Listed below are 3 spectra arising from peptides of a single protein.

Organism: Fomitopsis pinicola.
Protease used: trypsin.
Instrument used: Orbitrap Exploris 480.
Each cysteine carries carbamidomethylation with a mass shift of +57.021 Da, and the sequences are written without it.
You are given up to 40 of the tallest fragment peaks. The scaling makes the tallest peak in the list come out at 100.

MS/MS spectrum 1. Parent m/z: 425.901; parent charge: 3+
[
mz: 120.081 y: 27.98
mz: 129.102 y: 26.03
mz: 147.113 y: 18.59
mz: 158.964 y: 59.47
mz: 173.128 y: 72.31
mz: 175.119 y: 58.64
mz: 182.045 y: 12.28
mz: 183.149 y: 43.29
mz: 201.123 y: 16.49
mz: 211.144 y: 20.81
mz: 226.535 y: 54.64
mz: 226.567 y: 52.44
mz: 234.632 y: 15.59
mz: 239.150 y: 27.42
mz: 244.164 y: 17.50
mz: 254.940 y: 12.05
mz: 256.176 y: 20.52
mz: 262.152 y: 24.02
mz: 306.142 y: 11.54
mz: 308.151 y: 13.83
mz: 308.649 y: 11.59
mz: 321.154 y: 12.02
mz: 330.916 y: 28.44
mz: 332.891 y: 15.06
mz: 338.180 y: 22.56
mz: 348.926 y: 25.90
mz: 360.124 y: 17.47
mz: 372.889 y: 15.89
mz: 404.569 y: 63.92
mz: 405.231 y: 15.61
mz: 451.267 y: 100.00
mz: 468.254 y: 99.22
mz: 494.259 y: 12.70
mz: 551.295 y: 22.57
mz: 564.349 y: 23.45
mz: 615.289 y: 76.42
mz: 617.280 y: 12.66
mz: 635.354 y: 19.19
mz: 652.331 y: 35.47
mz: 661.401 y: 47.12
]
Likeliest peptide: VRPDM[Oxidation]PIIYR [very high, 99%]
Peak identities: b2-NH3++ = 120.081, y1+ = 175.119, int. PI-CO = 183.149, int. PI = 211.144, b4++ = 234.632, b2-NH3+ = 239.150, b2+ = 256.176, b5++ = 308.151, y2-NH3+ = 321.154, y2+ = 338.180, int. PDM[Oxidation] = 360.124, p-CH4SO+++ = 404.569, y3+ = 451.267, b4+ = 468.254, b9++ = 551.295, y4+ = 564.349, b5+ = 615.289, y5+ = 661.401

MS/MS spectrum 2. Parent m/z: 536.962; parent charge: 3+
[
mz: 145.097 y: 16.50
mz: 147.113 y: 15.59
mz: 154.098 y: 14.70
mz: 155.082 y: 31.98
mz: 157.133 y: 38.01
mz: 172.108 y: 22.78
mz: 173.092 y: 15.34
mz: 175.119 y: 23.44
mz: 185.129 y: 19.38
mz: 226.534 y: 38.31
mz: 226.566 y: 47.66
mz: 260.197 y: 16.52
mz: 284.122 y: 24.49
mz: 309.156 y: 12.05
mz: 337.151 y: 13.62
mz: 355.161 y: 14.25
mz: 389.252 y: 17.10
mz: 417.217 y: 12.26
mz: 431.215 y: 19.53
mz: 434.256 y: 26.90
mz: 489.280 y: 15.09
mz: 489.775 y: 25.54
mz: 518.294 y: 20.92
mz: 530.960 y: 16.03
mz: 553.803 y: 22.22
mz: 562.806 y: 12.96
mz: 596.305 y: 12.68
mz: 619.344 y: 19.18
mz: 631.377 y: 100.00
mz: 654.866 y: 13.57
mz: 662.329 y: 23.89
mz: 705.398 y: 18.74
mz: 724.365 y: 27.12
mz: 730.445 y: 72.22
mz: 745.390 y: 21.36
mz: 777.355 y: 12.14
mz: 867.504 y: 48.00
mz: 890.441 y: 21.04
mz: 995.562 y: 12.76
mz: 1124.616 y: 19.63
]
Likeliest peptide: QATAIEQHVLETLR [very high, 99%]
Peak identities: int. AT-CO = 145.097, int. AT-H2O = 155.082, int. AI-CO = 157.133, a2+ = 172.108, int. AT = 173.092, y1+ = 175.119, int. AI = 185.129, b3-NH3+ = 284.122, b4-NH3+ = 355.161, y3+ = 389.252, b8-H2O++ = 431.215, y7++ = 434.256, y8-H2O++ = 489.280, y8-NH3++ = 489.775, y4+ = 518.294, p-H2O+++ = 530.960, y9-H2O++ = 553.803, y9++ = 562.806, b6-H2O+ = 596.305, y10++ = 619.344, y5+ = 631.377, y11++ = 654.866, y12++ = 705.398, b7-H2O+ = 724.365, y6+ = 730.445, y7+ = 867.504, y8+ = 995.562, y9+ = 1124.616

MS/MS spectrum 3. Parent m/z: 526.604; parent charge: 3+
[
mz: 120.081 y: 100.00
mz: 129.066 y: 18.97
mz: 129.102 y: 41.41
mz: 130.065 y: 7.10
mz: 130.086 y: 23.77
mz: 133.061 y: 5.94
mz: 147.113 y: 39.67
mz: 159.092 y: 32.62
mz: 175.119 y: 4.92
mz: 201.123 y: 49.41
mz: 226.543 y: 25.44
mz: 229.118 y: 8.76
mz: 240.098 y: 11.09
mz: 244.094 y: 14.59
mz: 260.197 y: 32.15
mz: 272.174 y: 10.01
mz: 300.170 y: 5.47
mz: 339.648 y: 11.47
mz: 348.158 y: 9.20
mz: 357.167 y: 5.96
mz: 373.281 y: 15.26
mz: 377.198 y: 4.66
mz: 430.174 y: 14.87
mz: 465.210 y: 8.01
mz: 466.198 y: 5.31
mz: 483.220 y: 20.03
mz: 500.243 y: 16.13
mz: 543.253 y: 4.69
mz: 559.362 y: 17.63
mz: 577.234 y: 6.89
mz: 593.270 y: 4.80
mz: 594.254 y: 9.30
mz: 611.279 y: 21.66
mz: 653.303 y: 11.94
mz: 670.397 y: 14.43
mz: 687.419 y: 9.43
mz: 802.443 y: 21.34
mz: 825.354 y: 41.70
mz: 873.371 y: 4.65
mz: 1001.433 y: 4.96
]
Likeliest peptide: EQKDQFDQWILK [very high, 99%]
Peak identities: immonium F = 120.081, y1-H2O+ = 129.102, y1-NH3+ = 130.086, y1+ = 147.113, immonium W = 159.092, b2-H2O+ = 240.098, int. DQ = 244.094, y2+ = 260.197, int. WI-CO = 272.174, int. WI = 300.170, y3+ = 373.281, int. DQW = 430.174, b4-H2O+ = 483.220, int. QKDQ = 500.243, int. DQWI = 543.253, y4+ = 559.362, b9-H2O++ = 594.254, b5-H2O+ = 611.279, y5-NH3+ = 670.397, y5+ = 687.419, y6+ = 802.443, b7-H2O+ = 873.371, b8-H2O+ = 1001.433

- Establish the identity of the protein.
  Uncharacterized protein (FOMPIDRAFT_161733, S8FP49, Fomitopsis schrenkii).

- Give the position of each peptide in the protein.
  QATAIEQHVLETLR (84-97), EQKDQFDQWILK (340-351), VRPDMPIIYR (388-397).

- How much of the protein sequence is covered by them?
  5% of the sequence (36 out of 732 residues).